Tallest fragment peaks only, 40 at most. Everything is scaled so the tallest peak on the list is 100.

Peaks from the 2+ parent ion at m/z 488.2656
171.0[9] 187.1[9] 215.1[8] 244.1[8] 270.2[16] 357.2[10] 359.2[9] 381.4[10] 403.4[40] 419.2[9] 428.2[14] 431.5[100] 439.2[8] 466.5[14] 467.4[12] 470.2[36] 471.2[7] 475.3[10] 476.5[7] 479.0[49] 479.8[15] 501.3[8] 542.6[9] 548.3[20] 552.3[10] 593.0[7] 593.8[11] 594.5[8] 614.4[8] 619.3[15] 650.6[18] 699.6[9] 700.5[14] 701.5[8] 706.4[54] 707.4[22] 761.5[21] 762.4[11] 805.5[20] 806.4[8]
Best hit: GLVSAEMLR
Est. probability: 0.99
Modified residues: none
Molecular formula: C41H74N12O13S
Precursor mass error: -5.4 ppm
Intensity explained: 42%
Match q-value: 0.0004
Source protein: RRM domain-containing protein (CHLRE_07g352650v5, A0A2K3DLE6)
Protein positions: 258-266
Organism: Chlamydomonas reinhardtii
Measured neutral mass: 974.517 Da
Order not shown by the fragments: G1-L2, M7-R9
Labelled peaks:
171.0[9][b2] 187.1[9][n/a] 215.1[8][n/a] 244.1[8][n/a] 270.2[16][b3] 357.2[10][b4] 359.2[9][n/a] 381.4[10][n/a] 403.4[40][y7^2] 419.2[9][y3] 428.2[14][b5] 431.5[100][n/a] 439.2[8][n/a] 466.5[14][n/a] 467.4[12][n/a] 470.2[36][n/a] 471.2[7][n/a] 475.3[10][n/a] 476.5[7][n/a] 479.0[49][precursor-H2O^2] 479.8[15][n/a] 501.3[8][n/a] 542.6[9][n/a] 548.3[20][y4] 552.3[10][n/a] 593.0[7][n/a] 593.8[11][n/a] 594.5[8][n/a] 614.4[8][n/a] 619.3[15][y5] 650.6[18][n/a] 699.6[9][n/a] 700.5[14][n/a] 701.5[8][n/a] 706.4[54][y6] 707.4[22][y6 M+1] 761.5[21][n/a] 762.4[11][n/a] 805.5[20][y7] 806.4[8][y7 M+1]

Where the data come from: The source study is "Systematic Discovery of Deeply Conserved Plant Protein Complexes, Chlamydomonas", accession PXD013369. Sample organism: Chlamydomonas reinhardtii. The sample: run type: fraction series; strain: UTEX 2337 (cell wall-less); material: whole cells; extract: nuclear extract (CelLytic PN kit); method: size exclusion fractionation (BioSep-SEC-s4000), Orbitrap Fusion; fraction: 34. The peptides result from digestion with trypsin. The fragment scans are low resolution (about ±0.5 m/z).